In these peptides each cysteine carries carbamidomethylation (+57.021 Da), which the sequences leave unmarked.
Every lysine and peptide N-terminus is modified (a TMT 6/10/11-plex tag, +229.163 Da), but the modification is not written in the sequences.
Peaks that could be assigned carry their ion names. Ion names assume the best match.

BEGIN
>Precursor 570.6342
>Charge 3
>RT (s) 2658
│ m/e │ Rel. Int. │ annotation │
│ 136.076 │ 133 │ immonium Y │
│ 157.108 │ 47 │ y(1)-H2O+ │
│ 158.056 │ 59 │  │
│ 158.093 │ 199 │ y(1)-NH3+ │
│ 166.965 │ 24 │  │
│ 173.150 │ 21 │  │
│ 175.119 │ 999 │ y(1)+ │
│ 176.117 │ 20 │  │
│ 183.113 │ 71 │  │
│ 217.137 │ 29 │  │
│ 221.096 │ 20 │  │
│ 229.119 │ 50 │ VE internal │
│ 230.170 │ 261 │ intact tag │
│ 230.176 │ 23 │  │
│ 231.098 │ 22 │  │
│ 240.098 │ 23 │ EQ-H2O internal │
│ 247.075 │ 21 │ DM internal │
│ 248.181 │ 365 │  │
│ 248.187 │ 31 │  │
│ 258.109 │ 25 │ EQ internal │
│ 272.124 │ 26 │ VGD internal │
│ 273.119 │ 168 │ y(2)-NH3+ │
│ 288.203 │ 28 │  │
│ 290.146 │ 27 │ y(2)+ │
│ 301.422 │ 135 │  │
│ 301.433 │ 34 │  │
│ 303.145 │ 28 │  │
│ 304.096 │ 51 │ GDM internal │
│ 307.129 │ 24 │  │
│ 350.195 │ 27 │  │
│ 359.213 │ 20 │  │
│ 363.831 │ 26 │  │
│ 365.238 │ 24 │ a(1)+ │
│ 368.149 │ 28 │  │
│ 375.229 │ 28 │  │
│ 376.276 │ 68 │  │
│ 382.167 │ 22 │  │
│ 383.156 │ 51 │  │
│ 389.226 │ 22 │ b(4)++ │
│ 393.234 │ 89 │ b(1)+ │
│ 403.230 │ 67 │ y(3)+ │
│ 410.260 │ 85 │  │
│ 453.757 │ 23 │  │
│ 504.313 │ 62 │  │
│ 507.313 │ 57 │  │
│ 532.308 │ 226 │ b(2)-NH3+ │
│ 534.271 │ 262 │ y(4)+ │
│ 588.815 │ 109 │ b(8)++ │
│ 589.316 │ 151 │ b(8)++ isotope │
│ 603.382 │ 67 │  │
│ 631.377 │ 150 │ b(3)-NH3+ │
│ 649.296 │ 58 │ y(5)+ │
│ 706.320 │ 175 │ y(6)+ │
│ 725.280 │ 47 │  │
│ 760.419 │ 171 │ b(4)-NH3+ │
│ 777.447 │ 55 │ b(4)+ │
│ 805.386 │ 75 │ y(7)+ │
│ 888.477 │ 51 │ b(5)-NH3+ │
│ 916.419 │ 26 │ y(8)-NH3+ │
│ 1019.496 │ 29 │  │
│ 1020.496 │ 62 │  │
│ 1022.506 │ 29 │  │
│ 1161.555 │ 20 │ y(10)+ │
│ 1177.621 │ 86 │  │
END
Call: YRVEQVGDMIDR [99%]
Molecular formula: C70[13C]4H121N20[15N]O23S
Precursor error: +2.2 ppm
Matched intensity: 68%
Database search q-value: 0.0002
Precursor neutral mass: 1708.881 Da

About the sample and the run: Taxonomy: Mus musculus. Sample details: run type: fraction series; material: hippocampus; time: 12 months of age; extract: RIPA-insoluble fraction (8 M urea, 2% SDS); tmt mix: wild type and N40K transgenic; fraction: 35. The digesting enzyme was trypsin. Spectra from Q Exactive HF, fragmentation method HCD.